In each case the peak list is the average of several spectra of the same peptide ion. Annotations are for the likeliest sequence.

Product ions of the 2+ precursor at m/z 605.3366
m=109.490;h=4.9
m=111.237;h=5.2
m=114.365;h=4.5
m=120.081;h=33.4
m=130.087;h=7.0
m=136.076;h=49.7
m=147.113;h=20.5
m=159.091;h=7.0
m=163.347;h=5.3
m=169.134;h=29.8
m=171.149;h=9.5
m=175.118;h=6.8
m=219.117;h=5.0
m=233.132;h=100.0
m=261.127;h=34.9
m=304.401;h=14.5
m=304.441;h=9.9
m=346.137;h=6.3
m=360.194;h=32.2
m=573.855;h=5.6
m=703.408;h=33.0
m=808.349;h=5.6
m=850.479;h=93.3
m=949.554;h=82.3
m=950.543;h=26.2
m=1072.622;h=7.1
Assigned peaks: y1 +R (175.118), y6 (703.408), y7 +F (850.479), y8 +V (949.554), b2 +M[Oxidation]I (261.127), b3 +V (360.194), a2 (233.132), imm(F) (120.081), y8 isotope (950.543)
Candidate: M[Oxidation]IVFSSLQIR (90%)
Elemental formula: C54H92N14O15S
Calculated mass: 1208.6587 Da
Bond coverage: 4 of 9
From protein: Probable ATP-binding protein YheS (yheS, P63389)
Residues: 1-10
Residues whose order the peaks leave open: M1-I2, S5-I9

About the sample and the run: The sample under study is from Escherichia coli. Peptide fragmentation: HCD.